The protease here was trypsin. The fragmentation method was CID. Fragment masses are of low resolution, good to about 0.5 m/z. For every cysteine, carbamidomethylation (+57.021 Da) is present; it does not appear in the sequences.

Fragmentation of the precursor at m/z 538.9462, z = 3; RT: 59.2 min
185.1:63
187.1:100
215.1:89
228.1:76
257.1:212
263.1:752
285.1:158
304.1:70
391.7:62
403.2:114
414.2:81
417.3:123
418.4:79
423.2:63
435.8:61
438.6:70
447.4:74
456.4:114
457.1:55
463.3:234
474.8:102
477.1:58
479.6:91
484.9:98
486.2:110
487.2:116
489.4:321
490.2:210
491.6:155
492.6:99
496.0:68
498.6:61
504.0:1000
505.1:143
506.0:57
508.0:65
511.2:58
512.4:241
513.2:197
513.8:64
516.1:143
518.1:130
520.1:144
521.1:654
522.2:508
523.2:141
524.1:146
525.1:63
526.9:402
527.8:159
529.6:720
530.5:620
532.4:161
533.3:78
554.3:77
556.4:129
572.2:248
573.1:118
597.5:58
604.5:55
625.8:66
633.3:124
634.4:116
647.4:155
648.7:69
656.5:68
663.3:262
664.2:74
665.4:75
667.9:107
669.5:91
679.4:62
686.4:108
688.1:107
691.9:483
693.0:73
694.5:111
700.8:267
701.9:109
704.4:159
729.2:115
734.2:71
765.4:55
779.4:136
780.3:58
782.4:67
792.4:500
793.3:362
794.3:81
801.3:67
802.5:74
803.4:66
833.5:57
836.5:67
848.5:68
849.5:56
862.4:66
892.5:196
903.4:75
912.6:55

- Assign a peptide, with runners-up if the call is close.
  TLDEIPLEAETVER
How sure: 0.99

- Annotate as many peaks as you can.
  304.1 is y2, 403.2 is y3, 504.0 is y4, 633.3 is y5, 704.4 is y6, 417.3 is y7++, 700.8 is y12++, 215.1 is b2, 572.2 is b5, 669.5 is b6, 782.4 is b7, 456.4 is b8++, 491.6 is b9++, 556.4 is b10++, 486.2 is y4-H2O, 487.2 is y4-NH3, 187.1 is a2, 505.1 is y4 isotope, 573.1 is b5 isotope

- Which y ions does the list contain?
  y2, y3, y4, y5, y6, y7 and y12.